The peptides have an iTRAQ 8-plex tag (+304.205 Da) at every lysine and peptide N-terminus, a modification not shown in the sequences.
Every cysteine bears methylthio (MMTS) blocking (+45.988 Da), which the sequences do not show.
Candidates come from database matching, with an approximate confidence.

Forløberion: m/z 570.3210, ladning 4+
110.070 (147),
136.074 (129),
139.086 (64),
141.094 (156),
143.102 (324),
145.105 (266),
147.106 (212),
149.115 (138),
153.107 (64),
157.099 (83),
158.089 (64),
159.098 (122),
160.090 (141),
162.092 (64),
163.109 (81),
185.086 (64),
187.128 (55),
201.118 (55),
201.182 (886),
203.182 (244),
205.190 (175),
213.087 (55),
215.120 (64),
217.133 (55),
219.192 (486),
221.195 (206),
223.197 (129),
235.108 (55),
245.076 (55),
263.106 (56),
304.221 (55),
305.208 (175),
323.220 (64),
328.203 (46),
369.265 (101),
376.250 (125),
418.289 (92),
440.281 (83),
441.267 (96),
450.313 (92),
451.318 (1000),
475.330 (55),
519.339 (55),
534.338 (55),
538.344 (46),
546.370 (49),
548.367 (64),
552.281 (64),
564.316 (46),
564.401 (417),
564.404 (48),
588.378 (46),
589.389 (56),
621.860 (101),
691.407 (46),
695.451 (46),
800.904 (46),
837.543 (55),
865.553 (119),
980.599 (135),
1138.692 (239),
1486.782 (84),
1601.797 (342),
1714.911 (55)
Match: KQDFDEDDILK, probability 0.99
PTMs: only the fixed ones; Monoisotopic mass: 2277.2621 Da; Error: -3.1 ppm; Share of listed intensity explained: 20%; Cleavages seen: 7 of 10; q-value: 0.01; Source protein: Eukaryotic translation initiation factor 5B (EIF5B, O60841); Residues: 50-60; Measured neutral mass: 2277.255 Da; Stretches of unproven order: Q2-D3, F4-D5, E6-D7
Ion assignments: y1 +K 451.318; y2 +L 564.404; b1++ +K 369.265; b3 +QD 980.599; b5++ +FD 621.860; b7 +ED 1486.782; b8 +D 1601.797

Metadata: The sample under study is from Homo sapiens. Experimental condition: strain: Calu-3; material: cells. Peptides were generated by digestion with trypsin. The mass spectrometer was TripleTOF 5600.